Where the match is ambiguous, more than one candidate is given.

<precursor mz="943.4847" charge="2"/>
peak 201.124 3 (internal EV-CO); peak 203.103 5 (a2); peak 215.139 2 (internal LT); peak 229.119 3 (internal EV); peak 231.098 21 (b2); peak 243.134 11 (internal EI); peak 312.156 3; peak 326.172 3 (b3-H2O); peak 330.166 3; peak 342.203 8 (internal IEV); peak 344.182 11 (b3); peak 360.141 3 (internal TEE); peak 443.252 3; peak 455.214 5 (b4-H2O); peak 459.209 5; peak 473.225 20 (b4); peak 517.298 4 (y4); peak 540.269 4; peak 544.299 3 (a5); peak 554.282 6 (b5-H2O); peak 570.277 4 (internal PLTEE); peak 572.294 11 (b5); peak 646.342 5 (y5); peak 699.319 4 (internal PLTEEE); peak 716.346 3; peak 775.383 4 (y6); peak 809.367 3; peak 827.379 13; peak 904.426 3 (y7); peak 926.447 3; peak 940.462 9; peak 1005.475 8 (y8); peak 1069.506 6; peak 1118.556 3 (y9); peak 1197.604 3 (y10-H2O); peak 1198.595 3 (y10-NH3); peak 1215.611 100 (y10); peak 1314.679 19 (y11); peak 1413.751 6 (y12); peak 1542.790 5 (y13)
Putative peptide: TEIEVVPLTEEEQIEK (very high)
Mods: none
Elemental formula: C82H136N18O32
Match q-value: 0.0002
Organism: Saccharomyces cerevisiae
Observed mass: 1884.955 Da
Residues whose order the peaks leave open: T1-E2, Q13-K16

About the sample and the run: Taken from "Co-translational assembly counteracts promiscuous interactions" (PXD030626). The sample was taken from Saccharomyces cerevisiae. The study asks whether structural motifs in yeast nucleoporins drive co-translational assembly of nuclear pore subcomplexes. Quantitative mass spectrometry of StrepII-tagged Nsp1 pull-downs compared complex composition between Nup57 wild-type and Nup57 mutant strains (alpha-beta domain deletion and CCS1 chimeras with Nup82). Sample details: material: affinity pull-down eluate. Enzyme used for proteolysis: trypsin. Instrument of acquisition: Orbitrap Fusion Lumos. Multiply charged fragments may be listed at their singly charged m/z, since the data were charge-deconvoluted.